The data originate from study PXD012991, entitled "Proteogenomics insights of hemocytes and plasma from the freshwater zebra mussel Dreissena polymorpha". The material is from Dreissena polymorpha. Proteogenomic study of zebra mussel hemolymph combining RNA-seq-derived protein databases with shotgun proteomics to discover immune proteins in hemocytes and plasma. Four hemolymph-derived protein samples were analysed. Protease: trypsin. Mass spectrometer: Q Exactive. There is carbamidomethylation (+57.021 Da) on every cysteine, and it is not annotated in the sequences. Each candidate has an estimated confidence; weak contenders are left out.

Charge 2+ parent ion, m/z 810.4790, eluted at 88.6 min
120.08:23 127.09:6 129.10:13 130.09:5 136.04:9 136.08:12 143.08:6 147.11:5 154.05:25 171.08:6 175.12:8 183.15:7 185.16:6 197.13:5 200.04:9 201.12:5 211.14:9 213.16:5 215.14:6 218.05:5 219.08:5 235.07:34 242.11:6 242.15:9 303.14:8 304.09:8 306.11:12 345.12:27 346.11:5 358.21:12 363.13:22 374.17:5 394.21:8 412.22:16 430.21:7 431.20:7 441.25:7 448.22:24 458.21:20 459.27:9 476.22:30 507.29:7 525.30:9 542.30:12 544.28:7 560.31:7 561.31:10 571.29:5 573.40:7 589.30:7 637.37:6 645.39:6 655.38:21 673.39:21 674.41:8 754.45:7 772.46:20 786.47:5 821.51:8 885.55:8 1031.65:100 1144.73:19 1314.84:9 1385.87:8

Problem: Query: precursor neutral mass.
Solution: In daltons, 1618.943, from (m/z − 1.00728) × 2.

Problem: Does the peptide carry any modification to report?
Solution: Yes. Present: oxidation on M2.

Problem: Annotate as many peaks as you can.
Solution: Imm-F 120.08; y1-H2O 129.10; y1-NH3 130.09; y1 147.11; b2-CH4SO 171.08; internal-IP-CO 183.15; internal-LV-CO 185.16; internal-TL-H2O 197.13; internal-IP 211.14; internal-LV 213.16; internal-TL 215.14; internal-M(ox)A 219.08; b2 235.07; b3-CH4SO 242.11; internal-AGL 242.15; b3 306.11; b4-H2O 345.12; internal-PLF 358.21; b4 363.13; b5-CH4SO 412.22; a5 448.22; b5-H2O 458.21; b5 476.22; b6-CH4SO 525.30; a6 561.31; b6-H2O 571.29; y5 573.40; b6 589.30; internal-PLFTTL 673.39; y7 821.51; y9 1031.65; y10 1144.73; y12 1314.84; y13 1385.87

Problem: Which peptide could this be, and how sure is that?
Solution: SM(ox)AGLIPLFTTLVLK, 99%

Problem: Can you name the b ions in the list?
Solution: b2, b3, b4, b5 and b6.

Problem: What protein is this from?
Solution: Mannosylglycerate hydrolase MGH1-like glycoside hydrolase domain-containing protein (DPMN_008827, A0A9D4MVV2), residues 684 to 698.

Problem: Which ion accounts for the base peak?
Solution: What appears at m/z 1031.65 is y9, namely the last 9 residues (PLFTTLVLK), charge 1+.

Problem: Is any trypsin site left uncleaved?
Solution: Zero missed sites.